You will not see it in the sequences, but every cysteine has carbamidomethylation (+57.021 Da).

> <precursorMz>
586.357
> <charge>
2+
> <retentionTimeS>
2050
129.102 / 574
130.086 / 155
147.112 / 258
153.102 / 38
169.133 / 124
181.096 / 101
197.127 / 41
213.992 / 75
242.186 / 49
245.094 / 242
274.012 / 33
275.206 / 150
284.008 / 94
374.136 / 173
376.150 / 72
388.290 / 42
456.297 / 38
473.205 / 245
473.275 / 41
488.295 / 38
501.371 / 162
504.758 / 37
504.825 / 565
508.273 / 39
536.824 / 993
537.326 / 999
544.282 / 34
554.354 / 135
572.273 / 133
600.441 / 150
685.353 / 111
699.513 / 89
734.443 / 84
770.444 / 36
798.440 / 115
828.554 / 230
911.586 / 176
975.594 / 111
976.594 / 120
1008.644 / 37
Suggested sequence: VPM(ox)EVVLLKK
Confidence: 0.99
Modifications: oxidation on M3 | Molecular formula: C54H98N12O14S | Theoretical neutral mass: 1170.7046 Da | Explained intensity: 90% | Taxon: Homo sapiens
Peak assignments:
| m/z | ion |
|---|---|
| 129.10 | y1-H2O |
| 130.09 | y1-NH3 |
| 147.11 | y1 |
| 169.13 | a2 |
| 197.13 | b2 |
| 242.19 | internal LK |
| 245.09 | internal PM(ox) |
| 275.21 | y2 |
| 374.14 | internal PM(ox)E |
| 376.15 | internal M(ox)EV |
| 388.29 | y3 |
| 456.30 | y8-CH4SO(2+) |
| 473.21 | b4 |
| 488.30 | y8(2+) |
| 501.37 | y4 |
| 504.83 | y9-CH4SO(2+) |
| 508.27 | b5-CH4SO |
| 536.82 | y9(2+) |
| 537.33 | y9(2+) M+1 |
| 554.35 | precursor-CH4SO(2+) |
| 572.27 | b5 |
| 600.44 | y5 |
| 685.35 | internal PM(ox)EVVL |
| 699.51 | y6 |
| 828.55 | y7 |
| 911.59 | y8-CH4SO |
| 975.59 | y8 |
| 976.59 | y8 M+1 |
| 1008.64 | y9-CH4SO |

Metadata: Origin (species): Homo sapiens. The protease here was trypsin. The fragmentation method was HCD.